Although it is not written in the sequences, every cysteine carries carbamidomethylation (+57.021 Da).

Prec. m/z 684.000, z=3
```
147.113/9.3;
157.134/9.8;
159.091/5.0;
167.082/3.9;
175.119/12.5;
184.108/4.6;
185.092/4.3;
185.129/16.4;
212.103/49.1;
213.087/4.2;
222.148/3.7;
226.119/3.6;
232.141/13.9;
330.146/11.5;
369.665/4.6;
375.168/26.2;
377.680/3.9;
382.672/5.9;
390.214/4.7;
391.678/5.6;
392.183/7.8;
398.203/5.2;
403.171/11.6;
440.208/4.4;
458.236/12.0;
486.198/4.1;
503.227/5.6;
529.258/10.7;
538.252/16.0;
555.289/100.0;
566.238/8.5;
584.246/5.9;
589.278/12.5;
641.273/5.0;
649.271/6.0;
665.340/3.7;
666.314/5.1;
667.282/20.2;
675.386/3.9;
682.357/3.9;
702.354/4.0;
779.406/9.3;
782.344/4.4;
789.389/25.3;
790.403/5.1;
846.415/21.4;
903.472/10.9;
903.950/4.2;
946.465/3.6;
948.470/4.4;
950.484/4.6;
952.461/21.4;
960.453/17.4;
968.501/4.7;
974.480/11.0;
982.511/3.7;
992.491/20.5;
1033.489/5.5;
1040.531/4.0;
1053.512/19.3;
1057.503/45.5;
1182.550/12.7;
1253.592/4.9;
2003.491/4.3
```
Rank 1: EGPHYTPPIPNYQPPEGR via the M+1 peak
Chance of being right: 90%
PTMs: none
Molecular formula: C93H133N25O28
Calculated mass: 2047.9752 Da
Explained intensity: 61%
Bond coverage: 10 of 17
Protein: Large ribosomal subunit protein mL40 (MRPL40, Q9NQ50)
Residues: 174-191
Neutral mass: 2048.978 Da (M+1 peak)
Order taken from the database: E1-Y5, T6-P7, Y12-Q13, P15-E16
What each peak is: 175.119 -> y1, 184.108 -> int PN-CO, 212.103 -> int PN, 226.119 -> int QP, 232.141 -> y2, 375.168 -> int PNY, 382.672 -> b7-H2O^2, 391.678 -> b7^2, 392.183 -> b7^2 isotope, 403.171 -> b4-H2O, 440.208 -> b8^2, 458.236 -> y4, 503.227 -> int PNYQ, 529.258 -> y9^2, 555.289 -> y5, 566.238 -> b5-H2O, 584.246 -> b5, 665.340 -> y6-H2O, 666.314 -> y6-NH3, 667.282 -> b6-H2O, 682.357 -> int PPIPNY, 782.344 -> b7, 846.415 -> y7, 960.453 -> y8, 974.480 -> b9-H2O, 992.491 -> b9, 1057.503 -> y9

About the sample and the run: Derived from Homo sapiens. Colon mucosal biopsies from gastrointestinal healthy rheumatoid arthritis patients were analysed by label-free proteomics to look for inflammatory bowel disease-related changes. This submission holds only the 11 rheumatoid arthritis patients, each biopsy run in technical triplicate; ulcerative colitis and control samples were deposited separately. The sample: material: colon mucosa biopsy; clinical group: rheumatoid arthritis, gastrointestinal healthy; method: label-free LC-MS/MS, Q Exactive Plus, positive DDA. The peptides result from digestion with trypsin. Fragmentation = HCD.